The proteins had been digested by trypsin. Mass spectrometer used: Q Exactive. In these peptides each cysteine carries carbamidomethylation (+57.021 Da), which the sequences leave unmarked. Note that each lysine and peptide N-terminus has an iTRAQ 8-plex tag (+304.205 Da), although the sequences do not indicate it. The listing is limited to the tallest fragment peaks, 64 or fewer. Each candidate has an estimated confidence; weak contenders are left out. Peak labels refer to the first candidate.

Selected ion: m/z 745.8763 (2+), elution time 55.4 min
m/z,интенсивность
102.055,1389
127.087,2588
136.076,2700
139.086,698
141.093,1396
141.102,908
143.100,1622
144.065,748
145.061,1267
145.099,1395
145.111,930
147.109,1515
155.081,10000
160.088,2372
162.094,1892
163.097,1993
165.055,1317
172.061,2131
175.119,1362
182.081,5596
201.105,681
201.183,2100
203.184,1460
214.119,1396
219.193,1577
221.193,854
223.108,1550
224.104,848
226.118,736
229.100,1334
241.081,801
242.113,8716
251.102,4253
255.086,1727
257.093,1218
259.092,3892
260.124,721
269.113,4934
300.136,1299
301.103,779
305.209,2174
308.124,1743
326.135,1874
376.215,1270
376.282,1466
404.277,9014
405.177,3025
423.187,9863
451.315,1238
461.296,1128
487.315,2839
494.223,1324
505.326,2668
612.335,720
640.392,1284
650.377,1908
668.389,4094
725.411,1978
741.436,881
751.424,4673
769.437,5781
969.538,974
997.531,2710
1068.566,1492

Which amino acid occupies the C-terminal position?
Tyrosine, written Y.

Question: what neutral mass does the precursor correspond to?
It is 1489.738 Da, since (m/z − 1.00728) × 2 gives that value.

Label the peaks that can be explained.
y1 +Y 182.081
y2 +S 269.113
y3 +G 326.135
y4 +P 423.187
y5 +A 494.223
b1 +V 404.277
b2 +T 505.326
b3 +Y 668.389
b4 +T 769.437
b6 +PM 997.531
b7 +A 1068.566
y2-H2O 251.102
y3-H2O 308.124
y4-H2O 405.177
b2-H2O 487.315
b3-H2O 650.377
b4-H2O 751.424
a1 376.282
a3 640.392
a6 969.538
PG-CO internal 127.087
GS internal 145.061
PG internal 155.081
PM-CO internal 201.105
PGS-H2O internal 224.104
APG internal 226.118
PM internal 229.100
PGS internal 242.113
PMA internal 300.136
imm. Y 136.076
tag ion 305.209

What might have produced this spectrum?
VTYTPMAPGSY
How sure: firm, 99%

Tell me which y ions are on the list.
y1, y2, y3, y4 and y5.

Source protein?
Filamin-A (FLNA, P21333), residues 2485 to 2495.